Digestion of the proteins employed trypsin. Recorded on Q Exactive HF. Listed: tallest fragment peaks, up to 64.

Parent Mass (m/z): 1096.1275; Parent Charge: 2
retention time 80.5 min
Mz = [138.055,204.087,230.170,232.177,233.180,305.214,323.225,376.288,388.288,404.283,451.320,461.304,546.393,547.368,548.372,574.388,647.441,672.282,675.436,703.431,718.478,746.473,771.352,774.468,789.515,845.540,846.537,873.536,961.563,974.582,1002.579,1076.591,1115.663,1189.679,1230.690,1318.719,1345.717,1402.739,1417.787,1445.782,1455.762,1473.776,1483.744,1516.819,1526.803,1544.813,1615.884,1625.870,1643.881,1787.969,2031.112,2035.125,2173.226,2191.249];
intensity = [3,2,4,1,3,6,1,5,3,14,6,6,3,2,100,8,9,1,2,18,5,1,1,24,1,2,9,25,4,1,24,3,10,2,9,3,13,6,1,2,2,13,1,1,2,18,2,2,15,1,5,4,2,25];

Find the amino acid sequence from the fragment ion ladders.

For precursor m/z 1096.1275 and charge 2+: neutral mass 2190.240 Da.

y series, read from the C-terminus, beginning at water plus a proton (19.018):
y1 451.320: +432.302 = K(+304.21)
y2 548.372: +97.052 = P
y3 647.441: +99.069 = V
y4 718.478: +71.037 = A
y5 789.515: +71.037 = A
y6 846.537: +57.022 = G
y7 961.563: +115.026 = D
y8 1076.591: +115.028 = D
y9 1189.679: +113.088 = L/I
y10 1318.719: +129.040 = E
y11 1417.787: +99.068 = V
y? 1787.969: +370.182 = a gap, not read here
Step from the last y ion to MH+: 403.28 = V with the terminal +304.21

Take a proton (1.007) as the start and read the b series from the N-terminus:
b1 404.283: +403.276 = V with the terminal +304.21
b2 461.304: +57.021 = G
b3 574.388: +113.084 = L/I
b4 703.431: +129.043 = E
b5 774.468: +71.037 = A
b6 873.536: +99.068 = V
b7 1002.579: +129.043 = E
b8 1115.663: +113.084 = L/I
b9 1230.690: +115.027 = D
b10 1345.717: +115.027 = D
b11 1402.739: +57.022 = G
b12 1473.776: +71.037 = A
b13 1544.813: +71.037 = A
b14 1643.881: +99.068 = V
Difference between MH+ less water and the last b ion: 529.36 = maybe K(+304.21) + P; order not shown

Spectrum assigned to (tmtpro)-VGLEAVELDDGAAVPK(tmtpro) (calc. 2190.239 Da). The masses do not tell L from I, so that choice is not read from the ladders.

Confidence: firm
Fragment matches: 451.320: y1; 548.372: y2; 647.441: y3; 718.478: y4; 789.515: y5; 846.537: y6; 961.563: y7; 1076.591: y8; 1189.679: y9; 1318.719: y10; 1417.787: y11; 1787.969: y15; 404.283: b1; 461.304: b2; 574.388: b3; 703.431: b4; 774.468: b5; 873.536: b6; 1002.579: b7; 1115.663: b8; 1230.690: b9; 1345.717: b10; 1402.739: b11; 1473.776: b12; 1544.813: b13; 1643.881: b14; 1455.762: b12-H2O; 1526.803: b13-H2O; 1625.870: b14-H2O; 376.288: a1; 546.393: a3; 675.436: a4; 746.473: a5; 845.540: a6; 974.582: a7; 1445.782: a12; 1516.819: a13; 1615.884: a14; 2191.249: precursor; 305.214: cleaved tag